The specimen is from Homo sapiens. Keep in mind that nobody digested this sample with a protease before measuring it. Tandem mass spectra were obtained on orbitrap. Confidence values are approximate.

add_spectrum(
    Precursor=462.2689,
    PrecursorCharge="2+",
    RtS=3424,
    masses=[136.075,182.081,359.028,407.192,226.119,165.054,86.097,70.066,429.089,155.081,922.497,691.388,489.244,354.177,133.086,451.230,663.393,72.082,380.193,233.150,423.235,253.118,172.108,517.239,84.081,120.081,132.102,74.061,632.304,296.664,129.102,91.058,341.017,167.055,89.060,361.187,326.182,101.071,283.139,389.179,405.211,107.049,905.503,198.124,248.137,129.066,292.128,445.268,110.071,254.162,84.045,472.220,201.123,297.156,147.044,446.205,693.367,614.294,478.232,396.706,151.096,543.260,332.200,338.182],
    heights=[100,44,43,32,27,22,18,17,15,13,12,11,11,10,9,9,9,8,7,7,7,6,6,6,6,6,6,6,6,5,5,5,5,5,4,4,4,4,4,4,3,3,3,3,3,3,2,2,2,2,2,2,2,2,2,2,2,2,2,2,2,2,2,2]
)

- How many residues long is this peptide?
  9 residues long.

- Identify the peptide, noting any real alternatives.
  GPRSPPVTL (fairly high, 95%)

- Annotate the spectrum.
  immonium L/I at 86.097, immonium P at 70.066, b2 at 155.081, b7 at 691.388, a7 at 663.393, immonium V at 72.082, y2 at 233.150, y1 at 132.102, immonium T at 74.061, b6(2+) at 296.664, b5(2+) at 248.137
Probably mixed in: GAYPGAPGAY, 2+, precursor 462.22. Ions: b2 at 129.066, y1 at 182.081, y2 at 253.118, b3 at 292.128, b4 at 389.179, y4 at 407.192, b5 at 446.205, y5 at 478.232, b6 at 517.239, b7 at 614.294, y7 at 632.304